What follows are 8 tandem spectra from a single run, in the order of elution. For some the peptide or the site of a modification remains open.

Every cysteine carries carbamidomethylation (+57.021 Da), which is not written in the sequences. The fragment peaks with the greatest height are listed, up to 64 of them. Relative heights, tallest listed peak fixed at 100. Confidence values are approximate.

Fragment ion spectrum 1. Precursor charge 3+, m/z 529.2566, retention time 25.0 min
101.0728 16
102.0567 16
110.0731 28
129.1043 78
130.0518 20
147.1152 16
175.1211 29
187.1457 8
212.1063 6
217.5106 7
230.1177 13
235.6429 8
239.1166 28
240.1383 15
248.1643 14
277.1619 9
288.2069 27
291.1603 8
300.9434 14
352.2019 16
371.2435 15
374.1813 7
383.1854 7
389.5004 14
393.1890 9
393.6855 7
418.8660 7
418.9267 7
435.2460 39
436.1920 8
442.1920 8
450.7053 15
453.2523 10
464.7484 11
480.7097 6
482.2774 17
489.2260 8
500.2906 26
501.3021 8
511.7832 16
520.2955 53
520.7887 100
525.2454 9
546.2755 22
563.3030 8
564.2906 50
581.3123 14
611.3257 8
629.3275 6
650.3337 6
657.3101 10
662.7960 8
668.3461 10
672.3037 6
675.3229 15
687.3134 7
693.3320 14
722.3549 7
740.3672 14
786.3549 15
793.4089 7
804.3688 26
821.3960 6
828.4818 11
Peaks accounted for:
175.1211	y1 +R
288.2069	y2 +L
435.2460	y3 +M[+15.9949]
564.2906	y4 +E
693.3320	y5 +E
821.3960	y6 +Q
352.2019	b3 +LTH
453.2523	b4 +T
581.3123	b5 +Q
291.1603	b5^2+
668.3461	b6 +S
383.1854	b7^2+ +N[-17.0265]
371.2435	y3-CH4SO
500.2906	y4-CH4SO
546.2755	y4-H2O
675.3229	y5-H2O
804.3688	y6-NH3
450.7053	y7-H2O^2+
563.3030	b5-H2O
650.3337	b6-H2O
374.1813	b7-H2O^2+
187.1457	a2
101.0728	imm(Q)
102.0567	imm(E)
110.0731	imm(H)
Peptide call: LTHTQSN[-17.0265]QEEM[+15.9949]LR 70%

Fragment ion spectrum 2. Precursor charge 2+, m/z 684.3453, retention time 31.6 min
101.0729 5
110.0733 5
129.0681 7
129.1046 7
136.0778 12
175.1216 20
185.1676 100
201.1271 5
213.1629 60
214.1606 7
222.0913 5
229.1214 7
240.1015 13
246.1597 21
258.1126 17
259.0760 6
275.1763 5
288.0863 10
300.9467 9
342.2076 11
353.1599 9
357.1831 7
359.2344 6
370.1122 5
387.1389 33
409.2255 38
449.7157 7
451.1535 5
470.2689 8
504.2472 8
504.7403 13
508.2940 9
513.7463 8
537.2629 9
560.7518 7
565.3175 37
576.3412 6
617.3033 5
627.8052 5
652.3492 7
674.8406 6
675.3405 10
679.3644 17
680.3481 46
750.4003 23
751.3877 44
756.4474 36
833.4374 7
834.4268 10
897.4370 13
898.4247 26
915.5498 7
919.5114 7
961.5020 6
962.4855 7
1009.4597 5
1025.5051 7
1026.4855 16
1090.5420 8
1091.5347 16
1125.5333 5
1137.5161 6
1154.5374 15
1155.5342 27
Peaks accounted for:
175.1216	y1 +R
246.1597	y2 +A
409.2255	y3 +Y
508.2940	y4 +V
565.3175	y5 +G
680.3481	y6 +N[+0.9840]
751.3877	y7 +A
898.4247	y8 +M[+15.9949]
449.7157	y8^2+
1026.4855	y9 +Q
513.7463	y9^2+
1155.5342	y10 +E
627.8052	y11^2+ +V
213.1629	b2 +IV
342.2076	b3 +E
470.2689	b4 +Q
617.3033	b5 +M[+15.9949]
834.4268	y8-CH4SO
962.4855	y9-CH4SO
1009.4597	y9-NH3
1091.5347	y10-CH4SO
1137.5161	y10-H2O
185.1676	a2
652.3492	prec-CH4SO^2+
675.3405	prec-H2O^2+
201.1271	VE-CO internal
229.1214	VE internal
240.1015	EQ-H2O internal
258.1126	EQ internal
357.1831	VEQ internal
101.0729	imm(Q)
136.0778	imm(Y)
Peptide call: IVEQM[+15.9949]AN[+0.9840]GVYAR 98%

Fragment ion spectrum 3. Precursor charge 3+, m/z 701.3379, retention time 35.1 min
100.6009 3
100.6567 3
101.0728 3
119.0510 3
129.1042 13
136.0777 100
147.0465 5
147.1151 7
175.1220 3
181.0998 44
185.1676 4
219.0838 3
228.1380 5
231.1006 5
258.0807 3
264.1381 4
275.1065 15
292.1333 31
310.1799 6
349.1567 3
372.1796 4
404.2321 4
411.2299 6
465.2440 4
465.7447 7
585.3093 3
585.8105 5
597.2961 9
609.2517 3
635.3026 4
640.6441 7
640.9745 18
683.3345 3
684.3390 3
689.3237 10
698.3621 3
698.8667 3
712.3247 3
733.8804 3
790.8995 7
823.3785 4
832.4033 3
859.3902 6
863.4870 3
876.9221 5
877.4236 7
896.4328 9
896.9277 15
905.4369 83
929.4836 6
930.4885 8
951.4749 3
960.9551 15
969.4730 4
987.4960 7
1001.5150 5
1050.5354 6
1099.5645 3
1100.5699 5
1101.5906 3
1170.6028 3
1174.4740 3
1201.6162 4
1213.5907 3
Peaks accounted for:
147.1151	y1 +K
310.1799	y2 +Y
411.2299	y3 +T
597.2961	y5 +GE
712.3247	y6 +D
859.3902	y7 +F
987.4960	y8 +K
1100.5699	y9 +I
1201.6162	y10 +T
698.3621	y12^2+ +GH
733.8804	y13^2+ +A
790.8995	y14^2+ +N
876.9221	y16^2+ +GD
905.4369	y17^2+ +G
292.1333	b2 +YQ
349.1567	b3 +G
129.1042	y1-H2O
969.4730	y8-H2O
896.4328	y17-H2O^2+
896.9277	y17-NH3^2+
960.9551	y18-NH3^2+
275.1065	b2-NH3
264.1381	a2
231.1006	ET internal
101.0728	imm(Q)
136.0777	imm(Y)
698.8667	y12^2+ isotope
877.4236	y16^2+ isotope
Peptide call: YQGGDNAGHTIKFDGETYK as its M+1 isotope 99%

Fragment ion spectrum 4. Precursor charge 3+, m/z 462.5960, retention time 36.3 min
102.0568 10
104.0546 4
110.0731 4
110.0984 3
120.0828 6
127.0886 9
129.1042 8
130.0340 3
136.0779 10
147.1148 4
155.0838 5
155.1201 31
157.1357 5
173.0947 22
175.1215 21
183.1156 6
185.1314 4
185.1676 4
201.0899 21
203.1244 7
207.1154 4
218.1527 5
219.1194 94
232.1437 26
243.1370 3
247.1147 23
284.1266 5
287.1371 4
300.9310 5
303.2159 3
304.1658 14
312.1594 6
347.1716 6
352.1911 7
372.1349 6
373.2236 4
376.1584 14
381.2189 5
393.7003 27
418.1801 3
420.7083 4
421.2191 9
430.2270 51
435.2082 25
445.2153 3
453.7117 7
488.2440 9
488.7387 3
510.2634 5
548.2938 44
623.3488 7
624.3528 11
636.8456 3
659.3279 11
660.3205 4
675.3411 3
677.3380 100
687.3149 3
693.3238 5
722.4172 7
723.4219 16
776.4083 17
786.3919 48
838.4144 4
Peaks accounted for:
175.1215	y1 +R
303.2159	y2 +K
675.3411	y6
838.4144	y7 +Y
488.2440	y8^2+ +H
636.8456	y11^2+ +ALI
185.1314	b2 +IA
157.1357	a2
102.0568	imm(E)
110.0731	imm(H)
136.0779	imm(Y)
Peptide call: IALIHYADGEKR 70%

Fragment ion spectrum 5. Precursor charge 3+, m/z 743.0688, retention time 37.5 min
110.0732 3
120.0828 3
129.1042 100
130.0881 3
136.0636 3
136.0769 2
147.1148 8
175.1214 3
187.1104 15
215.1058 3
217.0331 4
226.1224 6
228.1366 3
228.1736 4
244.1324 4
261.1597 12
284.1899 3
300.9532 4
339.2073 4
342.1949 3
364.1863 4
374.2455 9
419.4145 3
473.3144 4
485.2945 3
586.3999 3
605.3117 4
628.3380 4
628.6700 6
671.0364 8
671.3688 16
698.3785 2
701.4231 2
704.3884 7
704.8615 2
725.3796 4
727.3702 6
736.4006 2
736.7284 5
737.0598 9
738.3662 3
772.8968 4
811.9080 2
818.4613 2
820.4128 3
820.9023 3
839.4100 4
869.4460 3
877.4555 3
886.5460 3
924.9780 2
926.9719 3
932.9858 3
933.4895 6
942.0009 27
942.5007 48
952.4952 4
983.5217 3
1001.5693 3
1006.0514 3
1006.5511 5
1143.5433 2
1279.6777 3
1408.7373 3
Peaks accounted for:
147.1148	y1 +K
261.1597	y2 +N
374.2455	y3 +L
473.3144	y4 +V
586.3999	y5 +I
701.4231	y6 +D
886.5460	y8 +GK
1001.5693	y9 +D
772.8968	y13^2+
942.0009	y16^2+ +PQI
628.3380	y16^3+
1006.0514	y17^2+ +K
671.0364	y17^3+
215.1058	b2 +DV
818.4613	b7
129.1042	y1-H2O
130.0881	y1-NH3
244.1324	y2-NH3
932.9858	y16-H2O^2+
933.4895	y16-NH3^2+
187.1104	a2
736.4006	prec-H2O^3+
736.7284	prec-NH3^3+
339.2073	PQI internal
605.3117	PQIHE internal
110.0732	imm(H)
136.0769	imm(Y)
628.6700	y16^3+ isotope
671.3688	y17^3+ isotope
737.0598	prec-NH3^3+ isotope
942.5007	y16^2+ isotope
1006.5511	y17^2+ isotope
Peptide call: DVKPQIHENYDGKDIVLNK as its M+2 isotope 65%; else DVKPQIHEN[+0.9840]YDGKDIVLNK as its M+1 isotope 30%
The 1 Da shift has two readings: isotope or deamidation.

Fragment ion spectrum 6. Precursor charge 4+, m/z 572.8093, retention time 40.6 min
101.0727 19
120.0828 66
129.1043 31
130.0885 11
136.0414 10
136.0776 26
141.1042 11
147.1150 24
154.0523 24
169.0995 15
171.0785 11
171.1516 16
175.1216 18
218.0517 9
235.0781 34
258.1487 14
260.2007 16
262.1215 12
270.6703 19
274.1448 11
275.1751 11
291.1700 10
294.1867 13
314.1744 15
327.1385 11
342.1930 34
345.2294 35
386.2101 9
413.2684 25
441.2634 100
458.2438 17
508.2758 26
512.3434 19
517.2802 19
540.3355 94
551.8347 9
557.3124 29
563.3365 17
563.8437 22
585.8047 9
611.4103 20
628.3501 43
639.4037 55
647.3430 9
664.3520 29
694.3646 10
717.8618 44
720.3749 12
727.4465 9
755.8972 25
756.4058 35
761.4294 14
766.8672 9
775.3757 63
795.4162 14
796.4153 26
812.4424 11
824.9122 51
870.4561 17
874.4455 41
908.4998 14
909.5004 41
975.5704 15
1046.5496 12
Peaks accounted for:
147.1150	y1 +K
275.1751	y2 +Q
517.2802	y4 +NQ
664.3520	y5 +F
717.8618	y12^2+
775.3757	y13^2+ +D
824.9122	y14^2+ +V
874.4455	y15^2+ +V
342.1930	b3 +RGQ
441.2634	b4 +V
540.3355	b5 +V
270.6703	b5^2+
639.4037	b6 +V
720.3749	b13^2+
755.8972	b14^2+ +A
812.4424	b15^2+ +L
129.1043	y1-H2O
130.0885	y1-NH3
258.1487	y2-NH3
386.2101	y3-NH3
766.8672	y13-NH3^2+
647.3430	b12-NH3^2+
413.2684	a4
611.4103	a6
262.1215	FN internal
314.1744	VVD internal
101.0727	imm(Q)
120.0828	imm(F)
756.4058	b14^2+ isotope
Peptide call: RGQVVVVDGERDEALFNQQK as its M+1 isotope 99%

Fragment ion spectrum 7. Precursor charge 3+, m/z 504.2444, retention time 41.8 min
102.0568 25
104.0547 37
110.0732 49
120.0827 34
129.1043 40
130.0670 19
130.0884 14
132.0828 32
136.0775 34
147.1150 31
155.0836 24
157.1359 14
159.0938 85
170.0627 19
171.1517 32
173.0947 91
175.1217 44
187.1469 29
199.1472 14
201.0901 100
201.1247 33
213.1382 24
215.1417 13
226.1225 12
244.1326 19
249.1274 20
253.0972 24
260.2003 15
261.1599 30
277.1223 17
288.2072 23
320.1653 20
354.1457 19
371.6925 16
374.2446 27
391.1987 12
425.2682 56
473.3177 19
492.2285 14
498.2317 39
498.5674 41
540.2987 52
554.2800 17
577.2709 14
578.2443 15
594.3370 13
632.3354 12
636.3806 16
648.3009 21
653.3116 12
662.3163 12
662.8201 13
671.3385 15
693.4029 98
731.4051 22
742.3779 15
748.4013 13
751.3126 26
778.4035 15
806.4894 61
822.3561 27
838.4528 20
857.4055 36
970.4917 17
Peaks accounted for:
175.1217	y1 +R
288.2072	y2 +L
425.2682	y3 +H
213.1382	y3^2+
540.2987	y4 +D
671.3385	y5 +M
742.3779	y6 +A
371.6925	y6^2+
857.4055	y7 +D
970.4917	y8 +I
554.2800	y9^2+ +H
662.3163	y11^2+ +TD
653.3116	b5
498.2317	prec-NH3^3+
354.1457	TDH internal
104.0547	imm(M)
110.0732	imm(H)
159.0938	imm(W)
498.5674	prec-NH3^3+ isotope
662.8201	y11^2+ isotope
Peptide call: WTDHIDAMDHLR as its M+1 isotope 99%

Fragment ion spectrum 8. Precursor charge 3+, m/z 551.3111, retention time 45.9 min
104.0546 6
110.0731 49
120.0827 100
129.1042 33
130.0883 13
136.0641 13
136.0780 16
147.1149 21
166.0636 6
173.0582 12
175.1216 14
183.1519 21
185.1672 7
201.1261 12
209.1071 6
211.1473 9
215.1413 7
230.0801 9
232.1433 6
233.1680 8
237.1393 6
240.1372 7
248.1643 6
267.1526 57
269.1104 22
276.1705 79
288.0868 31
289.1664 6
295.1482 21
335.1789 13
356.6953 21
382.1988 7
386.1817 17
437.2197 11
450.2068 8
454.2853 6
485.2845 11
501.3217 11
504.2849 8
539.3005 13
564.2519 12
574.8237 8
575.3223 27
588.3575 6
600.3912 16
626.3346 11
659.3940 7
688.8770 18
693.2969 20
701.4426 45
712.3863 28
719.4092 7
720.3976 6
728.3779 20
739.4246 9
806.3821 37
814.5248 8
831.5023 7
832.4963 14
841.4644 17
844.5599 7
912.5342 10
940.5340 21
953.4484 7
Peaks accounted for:
175.1216	y1 +R
276.1705	y2 +T
504.2849	y4 +ID
575.3223	y5 +A
712.3863	y6 +H
356.6953	y6^2+
386.1817	b3 +RNN[+0.9840]
728.3779	b7
841.4644	b8 +L
940.5340	b9 +V
539.3005	b10^2+ +H
574.8237	b11^2+ +A
688.8770	b13^2+ +ID
912.5342	a9
437.2197	HAID internal
110.0731	imm(H)
Peptide call: RNN[+0.9840]ATLGLVHAIDTR 60%; else RN[+0.9840]NATLGLVHAIDTR 35%
Same sequence; the site is what is uncertain.

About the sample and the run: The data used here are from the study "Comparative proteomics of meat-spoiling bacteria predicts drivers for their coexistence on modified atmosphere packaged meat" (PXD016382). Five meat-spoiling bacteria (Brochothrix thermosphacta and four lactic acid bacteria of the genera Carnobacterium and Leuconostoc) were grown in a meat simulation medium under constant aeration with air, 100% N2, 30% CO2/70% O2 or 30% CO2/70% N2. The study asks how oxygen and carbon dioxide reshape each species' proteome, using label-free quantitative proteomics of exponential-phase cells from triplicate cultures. Conditions of this sample: material: bacterial cells; medium: meat simulation medium; time: exponential growth phase. Enzymatic digestion was performed using trypsin. Precursors were fragmented using HCD; instrument: Q Exactive HF-X.